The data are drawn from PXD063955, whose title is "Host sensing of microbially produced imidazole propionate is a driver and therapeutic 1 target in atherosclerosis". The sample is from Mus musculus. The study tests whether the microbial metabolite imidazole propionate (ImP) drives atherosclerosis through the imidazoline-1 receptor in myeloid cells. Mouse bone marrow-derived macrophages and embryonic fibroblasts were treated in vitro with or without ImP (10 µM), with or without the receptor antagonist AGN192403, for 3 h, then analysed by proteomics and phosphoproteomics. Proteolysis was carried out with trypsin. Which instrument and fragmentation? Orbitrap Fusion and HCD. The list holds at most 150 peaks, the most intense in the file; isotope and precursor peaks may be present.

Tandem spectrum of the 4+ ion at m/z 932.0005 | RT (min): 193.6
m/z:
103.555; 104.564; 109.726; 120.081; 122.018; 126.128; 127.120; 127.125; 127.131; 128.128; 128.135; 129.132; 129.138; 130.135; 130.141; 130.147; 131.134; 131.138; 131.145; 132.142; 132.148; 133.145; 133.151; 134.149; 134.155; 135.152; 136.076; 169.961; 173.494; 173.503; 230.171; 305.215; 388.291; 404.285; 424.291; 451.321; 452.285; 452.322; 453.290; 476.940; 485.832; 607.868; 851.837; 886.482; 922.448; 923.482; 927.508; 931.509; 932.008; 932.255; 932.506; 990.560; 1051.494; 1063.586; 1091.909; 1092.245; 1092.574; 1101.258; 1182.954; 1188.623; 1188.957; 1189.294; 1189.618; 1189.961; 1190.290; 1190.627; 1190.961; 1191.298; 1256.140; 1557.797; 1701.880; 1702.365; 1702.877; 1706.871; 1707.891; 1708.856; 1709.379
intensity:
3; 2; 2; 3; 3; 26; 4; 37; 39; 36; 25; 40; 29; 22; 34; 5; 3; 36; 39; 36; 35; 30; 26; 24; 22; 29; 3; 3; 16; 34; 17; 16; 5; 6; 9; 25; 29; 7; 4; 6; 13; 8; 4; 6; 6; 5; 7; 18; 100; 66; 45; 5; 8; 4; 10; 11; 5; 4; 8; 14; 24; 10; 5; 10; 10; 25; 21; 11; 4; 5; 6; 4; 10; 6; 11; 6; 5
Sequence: (tmtpro)-FPEEDEILEK(tmtpro)DEALEDEDSK(tmtpro)K(tmtpro) (highly likely, 90%)
Formula: C139[13C]28H266N28[15N]8O57
Monoisotopic mass: 3723.9725 Da
Precursor error: +0.1 ppm
Matched intensity: 74%
Bond coverage: 7 of 20
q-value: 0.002
From protein: Eukaryotic translation initiation factor 2 subunit 2 (Eif2s2, Q99L45)
Location: 133-153
Residues whose order the peaks leave open: P2-D5, I7-D11, E12-D16, E17-D18, S19-K20
Assignments:
prec++++ 932.008
prec++++ 13C 932.255
prec++++ 13C2 932.506
tag reporter 129.132
tag reporter 127.131
tag reporter 131.145
tag reporter 127.125
tag reporter 132.142
tag reporter 128.128
tag reporter 131.138
tag reporter 132.148
tag reporter 130.141
tag reporter 133.145
tag reporter 129.138
b1+ 452.285
tag reporter 135.152
tag reporter 133.151
tag reporter 126.128
y1+ 451.321
tag reporter 128.135
tag reporter 134.149
tag reporter 130.135
tag reporter 134.155
intact tag 305.215
y3++ 485.832
y20+++ 13C 1092.245
y20+++ 1091.909
a1+ 424.291
y5++ 607.868
b6+ 1051.494
prec-H2O++++ 927.508
y1+ 13C 452.322
y10++ 886.482
b5+ 922.448
y20+++ 13C2 1092.574
tag reporter 130.147
b16++ 1256.140
b1+ 13C 453.290
tag reporter 127.120
tag reporter 131.134
imm. F 120.081